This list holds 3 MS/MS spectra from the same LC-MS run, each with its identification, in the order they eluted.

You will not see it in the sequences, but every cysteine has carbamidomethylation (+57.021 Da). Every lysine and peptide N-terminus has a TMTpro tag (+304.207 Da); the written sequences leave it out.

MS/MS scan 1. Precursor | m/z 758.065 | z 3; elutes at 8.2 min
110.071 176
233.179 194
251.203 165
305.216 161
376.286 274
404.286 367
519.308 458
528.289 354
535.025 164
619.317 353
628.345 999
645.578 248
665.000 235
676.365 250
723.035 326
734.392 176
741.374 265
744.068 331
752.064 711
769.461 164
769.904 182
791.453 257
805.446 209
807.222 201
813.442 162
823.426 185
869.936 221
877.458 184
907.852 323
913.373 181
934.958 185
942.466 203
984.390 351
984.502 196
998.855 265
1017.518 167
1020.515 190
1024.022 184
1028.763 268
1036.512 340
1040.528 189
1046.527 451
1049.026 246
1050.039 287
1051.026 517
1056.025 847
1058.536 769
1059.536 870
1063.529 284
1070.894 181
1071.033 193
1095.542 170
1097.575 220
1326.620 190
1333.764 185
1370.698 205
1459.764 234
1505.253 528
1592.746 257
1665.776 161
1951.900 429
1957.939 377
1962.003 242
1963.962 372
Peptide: VDTNAPDLSLEGPEGK, carrying a sodium ion in place of a proton (+21.982 Da) at an undetermined site (90%)
Marked peaks: 791.45 -> y5+ | 942.47 -> y6+ +E(+21.98) | 528.29 -> y7++ +L | 628.35 -> y9++ +LS | 1370.70 -> y10+ +D | 769.90 -> y12++ +AP | 877.46 -> y14++ +TN | 934.96 -> y15++ +D | 404.29 -> b1+ +V | 519.31 -> b2+ +D | 734.39 -> b4+ +TN | 805.45 -> b5+ +A | 1017.52 -> b7+ +PD | 376.29 -> a1+ | 752.06 -> p-H2O+++ | 305.22 -> tag ion

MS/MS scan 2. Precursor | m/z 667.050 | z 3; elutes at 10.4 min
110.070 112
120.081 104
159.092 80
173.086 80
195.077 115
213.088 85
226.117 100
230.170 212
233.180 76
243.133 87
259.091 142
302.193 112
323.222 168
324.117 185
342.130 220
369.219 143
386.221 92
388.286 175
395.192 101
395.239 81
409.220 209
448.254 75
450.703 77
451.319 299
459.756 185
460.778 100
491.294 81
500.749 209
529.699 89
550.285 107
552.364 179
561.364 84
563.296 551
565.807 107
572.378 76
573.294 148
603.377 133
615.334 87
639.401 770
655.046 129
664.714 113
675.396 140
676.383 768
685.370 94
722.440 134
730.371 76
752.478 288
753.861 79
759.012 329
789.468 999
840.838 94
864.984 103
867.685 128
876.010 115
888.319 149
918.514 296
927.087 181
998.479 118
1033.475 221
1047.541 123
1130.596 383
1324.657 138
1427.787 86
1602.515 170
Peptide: EEILEETVISTK (99%)
Calculated mass: 1998.1382 Da | Intensity explained: 43% | Bonds covered: 9 of 11
Marked peaks: 451.32 -> y1+ +K | 552.36 -> y2+ +T | 639.40 -> y3+ +S | 752.48 -> y4+ +I | 563.30 -> b2+ +EE | 676.38 -> b3+ +I | 789.47 -> b4+ +L | 918.51 -> b5+ +E | 1047.54 -> b6+ +E | 1130.60 -> b7-H2O+ | 243.13 -> internal EI | 259.09 -> internal EE

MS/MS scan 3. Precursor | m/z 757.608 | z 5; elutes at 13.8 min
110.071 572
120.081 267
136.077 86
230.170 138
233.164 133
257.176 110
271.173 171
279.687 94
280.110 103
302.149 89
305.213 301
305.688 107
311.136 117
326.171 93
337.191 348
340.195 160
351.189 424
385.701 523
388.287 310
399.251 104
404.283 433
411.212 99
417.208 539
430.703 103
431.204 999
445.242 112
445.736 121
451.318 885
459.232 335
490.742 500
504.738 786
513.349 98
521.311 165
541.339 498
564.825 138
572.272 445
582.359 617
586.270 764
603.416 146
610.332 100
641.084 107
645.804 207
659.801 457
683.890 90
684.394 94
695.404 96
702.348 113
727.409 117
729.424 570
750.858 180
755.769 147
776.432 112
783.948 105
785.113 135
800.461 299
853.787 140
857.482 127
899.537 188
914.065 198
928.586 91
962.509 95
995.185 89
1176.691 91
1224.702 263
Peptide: VHCCFYFISPFGHGLKPLDVAFMK selected as M+1 (99%)
Calculated mass: 3782.0121 Da | Intensity explained: 61% | Bonds covered: 15 of 23
Marked peaks: 451.32 -> y1+ +K | 582.36 -> y2+ +M | 729.42 -> y3+ +F | 800.46 -> y4+ +A | 899.54 -> y5+ +V | 1224.70 -> y8+ +PLD | 914.07 -> y11++ +GLK | 755.77 -> y15+++ | 404.28 -> b1+ +V | 541.34 -> b2+ +H | 271.17 -> b2++ | 351.19 -> b3++ +C | 431.20 -> b4++ +C | 504.74 -> b5++ +F | 586.27 -> b6++ +Y | 659.80 -> b7++ +F | 853.79 -> b16+++ | 995.19 -> b20+++ | 750.86 -> b9-H2O++ | 513.35 -> a2+ | 302.15 -> internal PFG | 311.14 -> internal FY | 326.17 -> internal PLD | 445.24 -> internal FISP | 603.42 -> internal GLK | 110.07 -> Imm-H | 120.08 -> Imm-F | 136.08 -> Imm-Y | 305.21 -> tag ion

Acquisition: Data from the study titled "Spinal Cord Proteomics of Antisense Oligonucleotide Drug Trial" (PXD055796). The biological material was derived from Homo sapiens. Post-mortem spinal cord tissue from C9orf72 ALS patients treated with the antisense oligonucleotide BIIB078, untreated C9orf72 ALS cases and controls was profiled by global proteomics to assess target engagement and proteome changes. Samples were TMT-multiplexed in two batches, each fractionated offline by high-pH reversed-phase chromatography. Sample conditions: run type: fraction series; material: spinal cord tissue; extract: high-pH reversed-phase peptide fraction; fraction: 60. The digestion used trypsin. Instrument and fragmentation method: Orbitrap Astral, HCD.